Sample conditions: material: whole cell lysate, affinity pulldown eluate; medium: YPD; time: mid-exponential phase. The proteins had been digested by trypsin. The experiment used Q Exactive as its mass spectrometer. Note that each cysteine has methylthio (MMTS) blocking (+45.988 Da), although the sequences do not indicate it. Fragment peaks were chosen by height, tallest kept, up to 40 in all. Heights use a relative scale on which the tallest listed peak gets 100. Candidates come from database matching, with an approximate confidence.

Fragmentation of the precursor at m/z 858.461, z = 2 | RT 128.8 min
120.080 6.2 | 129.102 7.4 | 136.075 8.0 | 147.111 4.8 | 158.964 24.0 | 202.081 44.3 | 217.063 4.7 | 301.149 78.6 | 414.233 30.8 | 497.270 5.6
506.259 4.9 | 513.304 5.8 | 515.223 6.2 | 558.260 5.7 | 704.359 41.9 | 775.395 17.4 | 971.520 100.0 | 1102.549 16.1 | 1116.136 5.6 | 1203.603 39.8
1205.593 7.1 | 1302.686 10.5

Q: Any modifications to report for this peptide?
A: No.

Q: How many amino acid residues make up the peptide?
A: Residues: 16.

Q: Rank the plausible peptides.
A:
1) SNVLVTMPVAPTMEVK (99%)

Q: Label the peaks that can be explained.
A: y1 +K = 147.111; y4 +MEV = 506.259; y6 +PT = 704.359; y7 +A = 775.395; y9 +PV = 971.520; y10 +M = 1102.549; y11 +T = 1203.603; y12 +V = 1302.686; b2 +SN = 202.081; b3 +V = 301.149; b4 +L = 414.233; b5 +V = 513.304; y1-H2O = 129.102; PTMEV internal = 558.260

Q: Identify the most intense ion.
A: The peak at m/z 971.520 belongs to y9, i.e. the last 9 residues (PVAPTMEVK), charge 1+.

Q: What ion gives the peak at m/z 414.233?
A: The signal at m/z 414.233 is annotated b4: the first 4 residues (SNVL), charge 1+.